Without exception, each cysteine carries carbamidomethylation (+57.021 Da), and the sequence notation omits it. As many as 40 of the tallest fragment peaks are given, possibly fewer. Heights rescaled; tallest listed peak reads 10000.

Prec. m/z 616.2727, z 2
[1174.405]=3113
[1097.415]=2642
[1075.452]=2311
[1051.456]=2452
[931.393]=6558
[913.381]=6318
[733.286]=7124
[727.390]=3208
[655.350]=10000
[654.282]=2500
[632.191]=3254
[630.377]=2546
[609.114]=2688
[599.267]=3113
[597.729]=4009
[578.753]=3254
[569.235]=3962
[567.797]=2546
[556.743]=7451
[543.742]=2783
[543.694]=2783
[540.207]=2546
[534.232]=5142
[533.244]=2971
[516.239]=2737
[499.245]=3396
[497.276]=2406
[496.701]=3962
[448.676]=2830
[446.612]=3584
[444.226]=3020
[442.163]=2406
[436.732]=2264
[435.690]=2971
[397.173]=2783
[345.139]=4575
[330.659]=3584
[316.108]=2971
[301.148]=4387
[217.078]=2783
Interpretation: EDTCARPTPGAG (likely, 70%)
Peaks accounted for: 655.35 = y7, 733.29 = b6, 931.39 = b8, 913.38 = b8-H2O, 534.23 = b10-H2O^2+, 301.15 = y4, 499.25 = y6, 578.75 = b11^2+, 217.08 = a2

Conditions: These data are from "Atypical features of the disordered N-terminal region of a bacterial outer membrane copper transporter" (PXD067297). The specimen is from Caulobacter vibrioides NA1000. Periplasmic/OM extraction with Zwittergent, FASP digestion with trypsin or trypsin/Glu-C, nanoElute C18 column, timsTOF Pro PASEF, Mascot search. Sample details: strain: NA1000; medium: PYE. Protein digestion was performed with trypsin. Spectra were acquired on timsTOF Pro.